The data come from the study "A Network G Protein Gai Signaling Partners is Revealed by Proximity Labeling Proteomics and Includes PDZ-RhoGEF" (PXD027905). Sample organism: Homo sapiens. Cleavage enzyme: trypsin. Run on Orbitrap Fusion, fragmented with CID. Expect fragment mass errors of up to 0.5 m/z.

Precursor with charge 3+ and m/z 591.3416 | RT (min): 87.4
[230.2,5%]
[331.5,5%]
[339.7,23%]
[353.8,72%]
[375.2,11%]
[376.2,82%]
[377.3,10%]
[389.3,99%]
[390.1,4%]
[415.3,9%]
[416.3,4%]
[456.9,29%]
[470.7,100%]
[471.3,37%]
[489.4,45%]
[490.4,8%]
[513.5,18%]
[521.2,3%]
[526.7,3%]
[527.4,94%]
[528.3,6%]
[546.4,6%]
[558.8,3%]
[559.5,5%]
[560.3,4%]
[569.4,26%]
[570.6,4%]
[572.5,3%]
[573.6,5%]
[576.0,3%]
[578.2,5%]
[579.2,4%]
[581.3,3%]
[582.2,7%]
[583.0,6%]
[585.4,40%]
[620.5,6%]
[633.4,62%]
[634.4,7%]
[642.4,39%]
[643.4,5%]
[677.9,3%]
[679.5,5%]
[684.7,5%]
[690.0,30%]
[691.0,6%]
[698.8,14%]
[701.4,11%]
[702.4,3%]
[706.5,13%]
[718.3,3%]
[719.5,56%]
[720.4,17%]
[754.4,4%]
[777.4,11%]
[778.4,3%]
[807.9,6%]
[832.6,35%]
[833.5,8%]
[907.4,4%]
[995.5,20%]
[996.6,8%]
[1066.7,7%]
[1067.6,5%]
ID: (tmt)-GQPGHAYLETLK(tmt)
Confidence in the match: confident
Formula: C75[13C]8H132N18[15N]2O22
Calculated mass: 1771.0034 Da
Mass error: -0.3 ppm
Share of listed intensity explained: 79%
Bonds covered: 8 of 11
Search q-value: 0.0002
Species: Homo sapiens
Measured neutral mass: 1771.003 Da
Stretches of unproven order: G1-Q2, P3-G4, E9-T10
Ions assigned:
[230.2,5%] "unknown"
[331.5,5%] "unknown"
[339.7,23%] "unknown"
[353.8,72%] "b5++"
[375.2,11%] "unknown"
[376.2,82%] "y1"
[377.3,10%] "y1 iso1"
[389.3,99%] "b6++"
[390.1,4%] "unknown"
[415.3,9%] "b2"
[416.3,4%] "unknown"
[456.9,29%] "unknown"
[470.7,100%] "b7++"
[471.3,37%] "unknown"
[489.4,45%] "y2"
[490.4,8%] "y2 iso1"
[513.5,18%] "unknown"
[521.2,3%] "unknown"
[526.7,3%] "unknown"
[527.4,94%] "b8++"
[528.3,6%] "unknown"
[546.4,6%] "unknown"
[558.8,3%] "unknown"
[559.5,5%] "unknown"
[560.3,4%] "unknown"
[569.4,26%] "b4"
[570.6,4%] "b4 iso1"
[572.5,3%] "y3-H2O"
[573.6,5%] "unknown"
[576.0,3%] "unknown"
[578.2,5%] "unknown"
[579.2,4%] "unknown"
[581.3,3%] "unknown"
[582.2,7%] "unknown"
[583.0,6%] "unknown"
[585.4,40%] "parent-H2O+++"
[620.5,6%] "unknown"
[633.4,62%] "b10-H2O++"
[634.4,7%] "unknown"
[642.4,39%] "b10++"
[643.4,5%] "unknown"
[677.9,3%] "unknown"
[679.5,5%] "y10++"
[684.7,5%] "unknown"
[690.0,30%] "b11-H2O++"
[691.0,6%] "unknown"
[698.8,14%] "b11++"
[701.4,11%] "y4-H2O"
[702.4,3%] "y4-H2O iso1"
[706.5,13%] "b5"
[718.3,3%] "unknown"
[719.5,56%] "y4"
[720.4,17%] "y4 iso1"
[754.4,4%] "unknown"
[777.4,11%] "b6"
[778.4,3%] "b6 iso1"
[807.9,6%] "unknown"
[832.6,35%] "y5"
[833.5,8%] "y5 iso1"
[907.4,4%] "unknown"
[995.5,20%] "y6"
[996.6,8%] "y6 iso1"
[1066.7,7%] "y7"
[1067.6,5%] "y7 iso1"